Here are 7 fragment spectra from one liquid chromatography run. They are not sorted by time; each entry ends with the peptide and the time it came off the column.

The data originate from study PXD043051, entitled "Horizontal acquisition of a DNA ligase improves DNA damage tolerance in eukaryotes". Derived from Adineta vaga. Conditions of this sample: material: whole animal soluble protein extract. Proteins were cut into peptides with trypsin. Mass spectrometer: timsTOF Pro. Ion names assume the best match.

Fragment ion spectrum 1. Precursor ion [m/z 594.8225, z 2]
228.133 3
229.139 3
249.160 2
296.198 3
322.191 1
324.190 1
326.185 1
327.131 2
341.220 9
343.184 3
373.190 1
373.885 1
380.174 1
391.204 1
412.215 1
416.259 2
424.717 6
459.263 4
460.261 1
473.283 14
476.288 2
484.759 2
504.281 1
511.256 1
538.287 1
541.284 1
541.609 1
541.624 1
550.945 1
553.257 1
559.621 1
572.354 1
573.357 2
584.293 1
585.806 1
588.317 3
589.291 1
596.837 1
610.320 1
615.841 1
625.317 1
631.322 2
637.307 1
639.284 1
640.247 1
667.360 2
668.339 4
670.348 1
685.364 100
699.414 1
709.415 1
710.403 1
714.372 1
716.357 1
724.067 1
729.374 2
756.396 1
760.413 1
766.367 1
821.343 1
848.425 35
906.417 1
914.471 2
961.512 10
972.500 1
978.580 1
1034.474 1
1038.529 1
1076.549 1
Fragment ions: {"b2": 228.13, "b3-NH3": 324.19, "internal PDGG": 327.13, "b3": 341.22, "y7 2+": 343.18, "y4": 416.26, "y8 2+": 424.72, "y5": 473.28, "a4": 476.29, "b4": 504.28, "y10 2+": 538.29, "y6": 588.32, "y7-H2O": 667.36, "y7-NH3": 668.34, "y7": 685.36, "b6": 716.36, "y8": 848.43, "y9": 961.51}
Suggested sequence: LNIYPDGGIAR - 99%
Eluted at 45.9 min

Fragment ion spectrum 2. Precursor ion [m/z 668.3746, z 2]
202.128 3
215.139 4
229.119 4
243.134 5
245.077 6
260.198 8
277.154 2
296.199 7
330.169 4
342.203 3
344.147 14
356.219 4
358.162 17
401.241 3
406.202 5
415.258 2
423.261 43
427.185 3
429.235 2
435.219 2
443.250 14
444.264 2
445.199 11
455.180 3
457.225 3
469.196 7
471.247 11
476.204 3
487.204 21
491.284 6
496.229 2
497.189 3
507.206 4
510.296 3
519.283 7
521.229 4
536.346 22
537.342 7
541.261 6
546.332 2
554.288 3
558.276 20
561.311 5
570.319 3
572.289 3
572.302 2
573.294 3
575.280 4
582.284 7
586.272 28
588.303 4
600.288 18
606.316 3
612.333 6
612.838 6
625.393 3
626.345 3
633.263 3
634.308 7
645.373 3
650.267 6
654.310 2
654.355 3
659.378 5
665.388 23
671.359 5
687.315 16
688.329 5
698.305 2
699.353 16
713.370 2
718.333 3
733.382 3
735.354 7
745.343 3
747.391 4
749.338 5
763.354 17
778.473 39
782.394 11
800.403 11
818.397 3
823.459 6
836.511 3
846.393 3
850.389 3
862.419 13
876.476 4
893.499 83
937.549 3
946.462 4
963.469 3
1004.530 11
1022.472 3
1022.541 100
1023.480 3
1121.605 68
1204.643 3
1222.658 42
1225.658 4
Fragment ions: {"b2": 215.14, "internal VE": 229.12, "internal IE": 243.13, "internal ED": 245.08, "y2": 260.20, "internal IY": 277.15, "b3-H2O": 296.20, "internal TVE": 330.17, "internal VED": 344.15, "internal IEI": 356.22, "internal EDI": 358.16, "a4": 415.26, "y3": 423.26, "b4": 443.25, "internal DIEI": 471.25, "internal EDIE": 487.20, "internal IEIY": 519.28, "y4": 536.35, "b5": 558.28, "y9 2+": 561.31, "precursor-H2O 2+": 659.38, "y5": 665.39, "b6": 671.36, "y6": 778.47, "b7-H2O": 782.39, "b7": 800.40, "y7-NH3": 876.48, "y7": 893.50, "y8-H2O": 1004.53, "y8": 1022.54, "y9": 1121.61, "y10-H2O": 1204.64, "y10": 1222.66}
Suggested sequence: ITVEDIEIYLK - 99%
Eluted at 80.9 min

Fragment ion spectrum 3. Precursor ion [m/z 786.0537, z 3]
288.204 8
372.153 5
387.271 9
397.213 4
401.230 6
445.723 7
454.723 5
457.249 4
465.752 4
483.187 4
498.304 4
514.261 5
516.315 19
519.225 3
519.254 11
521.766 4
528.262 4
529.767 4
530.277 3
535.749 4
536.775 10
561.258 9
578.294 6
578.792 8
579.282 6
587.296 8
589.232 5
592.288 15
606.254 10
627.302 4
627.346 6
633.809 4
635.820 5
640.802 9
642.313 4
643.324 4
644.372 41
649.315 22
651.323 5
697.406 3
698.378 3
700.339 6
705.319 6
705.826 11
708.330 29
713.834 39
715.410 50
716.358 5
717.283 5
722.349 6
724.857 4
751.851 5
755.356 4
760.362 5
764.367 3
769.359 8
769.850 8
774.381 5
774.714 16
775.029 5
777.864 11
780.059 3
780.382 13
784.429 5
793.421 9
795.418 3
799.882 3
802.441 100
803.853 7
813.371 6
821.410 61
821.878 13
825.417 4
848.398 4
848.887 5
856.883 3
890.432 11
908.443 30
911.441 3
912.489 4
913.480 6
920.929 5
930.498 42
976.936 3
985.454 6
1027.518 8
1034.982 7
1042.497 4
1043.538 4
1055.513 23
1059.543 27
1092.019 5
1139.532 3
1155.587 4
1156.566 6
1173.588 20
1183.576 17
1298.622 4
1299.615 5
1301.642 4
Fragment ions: {"y2": 288.20, "internal QNE": 372.15, "y3": 387.27, "b3": 401.23, "b7-H2O 2+": 445.72, "b7 2+": 454.72, "y8-NH3 2+": 457.25, "y8 2+": 465.75, "y4-H2O": 498.30, "y4": 516.32, "b8-H2O 2+": 519.25, "y9-NH3 2+": 521.77, "b8 2+": 528.26, "y9 2+": 530.28, "b4": 561.26, "y10-H2O 2+": 578.29, "y10-NH3 2+": 578.79, "y10 2+": 587.30, "b9 2+": 592.29, "y5-NH3": 627.35, "b10-NH3 2+": 640.80, "y11-H2O 2+": 642.31, "y5": 644.37, "b10 2+": 649.32, "y11 2+": 651.32, "y6-H2O": 697.41, "y6-NH3": 698.38, "b11-NH3 2+": 705.32, "b5": 708.33, "b11 2+": 713.83, "y6": 715.41, "y12-NH3 2+": 716.36, "y12 2+": 724.86, "b12-NH3 2+": 769.36, "b12 2+": 777.86, "precursor-H2O 3+": 780.06, "precursor-NH3 3+": 780.38, "y7-H2O": 784.43, "a6": 793.42, "y7": 802.44, "b6": 821.41, "b14-NH3 2+": 848.40, "b14 2+": 856.88, "b7-H2O": 890.43, "b7": 908.44, "y8-H2O": 912.49, "y8-NH3": 913.48, "b15 2+": 920.93, "y8": 930.50, "b16-NH3 2+": 976.94, "b16 2+": 985.45, "a8": 1027.52, "b17 2+": 1034.98, "b8": 1055.51, "y9": 1059.54, "y18-NH3 2+": 1092.02, "y10-H2O": 1155.59, "y10-NH3": 1156.57, "y10": 1173.59, "b9": 1183.58, "y11": 1301.64}
Suggested sequence: RPFC[Carbamidomethyl]FISFQNEQSAQEVLR - 99%
Eluted at 67.3 min

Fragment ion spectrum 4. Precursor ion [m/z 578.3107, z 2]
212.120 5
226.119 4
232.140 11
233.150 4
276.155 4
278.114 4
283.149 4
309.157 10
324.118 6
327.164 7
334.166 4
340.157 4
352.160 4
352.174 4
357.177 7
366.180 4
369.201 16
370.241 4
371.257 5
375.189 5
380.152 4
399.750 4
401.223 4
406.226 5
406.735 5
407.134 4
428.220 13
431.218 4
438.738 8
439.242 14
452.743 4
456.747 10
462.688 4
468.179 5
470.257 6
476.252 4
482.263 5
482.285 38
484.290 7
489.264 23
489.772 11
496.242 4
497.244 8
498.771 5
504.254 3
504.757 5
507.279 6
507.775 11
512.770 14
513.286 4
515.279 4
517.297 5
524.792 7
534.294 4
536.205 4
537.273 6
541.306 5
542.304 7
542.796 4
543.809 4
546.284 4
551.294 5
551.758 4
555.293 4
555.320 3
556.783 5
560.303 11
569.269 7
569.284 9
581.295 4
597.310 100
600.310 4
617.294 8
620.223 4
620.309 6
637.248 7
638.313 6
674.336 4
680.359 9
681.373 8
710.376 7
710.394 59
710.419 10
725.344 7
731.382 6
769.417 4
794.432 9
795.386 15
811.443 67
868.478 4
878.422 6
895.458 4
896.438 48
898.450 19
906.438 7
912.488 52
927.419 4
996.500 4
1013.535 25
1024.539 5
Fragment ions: {"b3-H2O": 226.12, "y2": 232.14, "b4-H2O": 327.16, "y3-NH3": 352.17, "internal DIH": 366.18, "y3": 369.20, "internal ATTT": 375.19, "y7 2+": 406.23, "b5-H2O": 428.22, "y8 2+": 456.75, "y4": 482.29, "y9 2+": 507.28, "b6-H2O": 541.31, "y10 2+": 542.80, "y5": 597.31, "b7": 674.34, "y6": 710.39, "b8-H2O": 769.42, "y7": 811.44, "y8-NH3": 895.46, "y8": 912.49, "y9-NH3": 996.50, "y9": 1013.54}
Suggested sequence: AATTTIDIHGR - 99%
Eluted at 16.4 min

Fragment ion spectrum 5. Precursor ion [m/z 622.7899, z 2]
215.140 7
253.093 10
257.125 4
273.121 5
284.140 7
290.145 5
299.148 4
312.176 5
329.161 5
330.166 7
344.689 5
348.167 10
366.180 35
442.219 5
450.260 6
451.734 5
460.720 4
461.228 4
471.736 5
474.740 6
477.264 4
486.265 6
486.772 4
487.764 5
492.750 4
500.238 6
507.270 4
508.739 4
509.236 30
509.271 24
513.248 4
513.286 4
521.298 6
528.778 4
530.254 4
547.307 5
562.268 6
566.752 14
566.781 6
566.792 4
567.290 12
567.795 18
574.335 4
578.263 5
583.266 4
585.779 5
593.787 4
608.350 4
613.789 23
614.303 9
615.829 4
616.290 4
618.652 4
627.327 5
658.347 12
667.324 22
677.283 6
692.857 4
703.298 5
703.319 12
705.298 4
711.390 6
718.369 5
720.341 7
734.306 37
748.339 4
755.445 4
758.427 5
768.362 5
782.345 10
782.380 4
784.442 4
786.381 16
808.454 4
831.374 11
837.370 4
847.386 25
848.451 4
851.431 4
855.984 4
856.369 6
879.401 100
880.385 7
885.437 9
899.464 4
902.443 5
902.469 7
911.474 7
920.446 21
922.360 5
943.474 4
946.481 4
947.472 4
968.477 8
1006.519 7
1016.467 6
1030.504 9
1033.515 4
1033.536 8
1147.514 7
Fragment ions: {"y2-NH3": 273.12, "y2": 290.15, "b3-H2O": 348.17, "b3": 366.18, "y8 2+": 508.74, "b5": 578.26, "precursor-H2O 2+": 613.79, "y5": 667.32, "internal PDFMVD": 705.30, "y6": 782.35, "b7": 856.37, "y7": 879.40, "y8": 1016.47}
Suggested sequence: IDHPDFMVDR - 98%
Eluted at 38.1 min

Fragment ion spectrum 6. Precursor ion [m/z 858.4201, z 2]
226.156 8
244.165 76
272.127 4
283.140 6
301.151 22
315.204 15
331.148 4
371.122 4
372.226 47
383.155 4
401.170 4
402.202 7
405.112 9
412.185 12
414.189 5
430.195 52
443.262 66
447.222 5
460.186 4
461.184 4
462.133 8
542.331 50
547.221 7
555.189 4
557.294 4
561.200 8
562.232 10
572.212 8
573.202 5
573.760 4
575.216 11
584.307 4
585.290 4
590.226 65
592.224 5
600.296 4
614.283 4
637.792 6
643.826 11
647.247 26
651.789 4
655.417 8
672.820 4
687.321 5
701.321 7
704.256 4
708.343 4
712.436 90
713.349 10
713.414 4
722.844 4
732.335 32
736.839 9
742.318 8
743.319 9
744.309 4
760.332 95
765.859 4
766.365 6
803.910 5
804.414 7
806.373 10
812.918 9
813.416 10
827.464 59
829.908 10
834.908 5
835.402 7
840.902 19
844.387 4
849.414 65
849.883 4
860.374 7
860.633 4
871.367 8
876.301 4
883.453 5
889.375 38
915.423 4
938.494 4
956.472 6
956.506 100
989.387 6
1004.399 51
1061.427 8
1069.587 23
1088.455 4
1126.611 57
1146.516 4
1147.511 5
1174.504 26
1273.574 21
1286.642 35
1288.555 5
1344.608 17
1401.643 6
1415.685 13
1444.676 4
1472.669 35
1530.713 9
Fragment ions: {"y2-H2O": 226.16, "y2": 244.17, "b3-H2O": 283.14, "b3": 301.15, "y3": 315.20, "y4": 372.23, "a4": 402.20, "b4-H2O": 412.19, "b4": 430.20, "y5": 443.26, "internal EC[Carbamidomethyl]GI": 460.19, "internal DEC[Carbamidomethyl]G": 462.13, "y6": 542.33, "a5": 562.23, "b5-H2O": 572.21, "b5-NH3": 573.20, "b5": 590.23, "y13 2+": 643.83, "b6": 647.25, "y7": 655.42, "b14 2+": 701.32, "y14 2+": 708.34, "y8": 712.44, "a7": 732.34, "b15 2+": 736.84, "b7-H2O": 742.32, "b7": 760.33, "y15 2+": 765.86, "y15 2+ M+1": 766.37, "y9": 827.46, "y16 2+": 829.91, "precursor-H2O 2+": 849.41, "b8-H2O": 871.37, "b8": 889.38, "y10-H2O": 938.49, "y10": 956.51, "b9": 1004.40, "b10": 1061.43, "y11": 1069.59, "y12": 1126.61, "a11": 1146.52, "a11 M+1": 1147.51, "b11": 1174.50, "b12": 1273.57, "y13": 1286.64, "b13": 1344.61, "b14": 1401.64, "y14": 1415.69, "a15": 1444.68, "b15": 1472.67, "y15": 1530.71}
Suggested sequence: GKDEC[Carbamidomethyl]GIEDGIVAGAPK - 99%
Eluted at 36.2 min

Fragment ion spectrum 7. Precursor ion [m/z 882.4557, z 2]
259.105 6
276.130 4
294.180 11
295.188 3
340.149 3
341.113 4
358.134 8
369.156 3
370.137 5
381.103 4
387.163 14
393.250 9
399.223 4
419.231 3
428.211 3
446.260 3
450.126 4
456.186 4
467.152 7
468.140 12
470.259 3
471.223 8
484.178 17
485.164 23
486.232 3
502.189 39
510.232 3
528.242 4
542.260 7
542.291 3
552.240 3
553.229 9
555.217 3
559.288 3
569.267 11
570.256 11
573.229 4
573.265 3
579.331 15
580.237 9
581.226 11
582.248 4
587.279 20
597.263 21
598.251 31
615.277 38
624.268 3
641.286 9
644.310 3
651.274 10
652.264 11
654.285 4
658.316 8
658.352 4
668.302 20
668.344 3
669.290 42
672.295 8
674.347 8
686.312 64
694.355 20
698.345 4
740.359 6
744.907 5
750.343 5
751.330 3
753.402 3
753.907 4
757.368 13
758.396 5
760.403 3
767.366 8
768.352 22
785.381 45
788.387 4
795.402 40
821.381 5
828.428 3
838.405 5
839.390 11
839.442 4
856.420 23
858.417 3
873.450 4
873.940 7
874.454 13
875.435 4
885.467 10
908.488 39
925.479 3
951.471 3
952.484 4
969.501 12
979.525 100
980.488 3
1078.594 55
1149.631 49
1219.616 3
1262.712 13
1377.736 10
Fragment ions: {"b3": 259.11, "y2": 294.18, "internal NQD": 358.13, "b4-H2O": 369.16, "b4-NH3": 370.14, "b4": 387.16, "y3": 393.25, "internal DLAV": 399.22, "internal QDLA": 428.21, "internal NQDL": 471.22, "b5-H2O": 484.18, "b5-NH3": 485.16, "b5": 502.19, "y4": 579.33, "a6": 587.28, "b6-H2O": 597.26, "b6-NH3": 598.25, "b6": 615.28, "a7": 658.32, "b7-H2O": 668.30, "b7-NH3": 669.29, "b7": 686.31, "y5": 694.36, "y13 2+": 753.40, "y13 2+ M+1": 753.91, "b8-H2O": 767.37, "b8-NH3": 768.35, "b8": 785.38, "y6": 795.40, "b9-H2O": 838.41, "b9-NH3": 839.39, "b9": 856.42, "precursor-H2O 2+": 873.45, "precursor-NH3 2+": 873.94, "y7": 908.49, "b10-NH3": 952.48, "b10": 969.50, "y8": 979.53, "y9": 1078.59, "y10": 1149.63, "y11": 1262.71, "y12": 1377.74}
Suggested sequence: SGNQDLAVALTDWVFK - 99%
Eluted at 93.8 min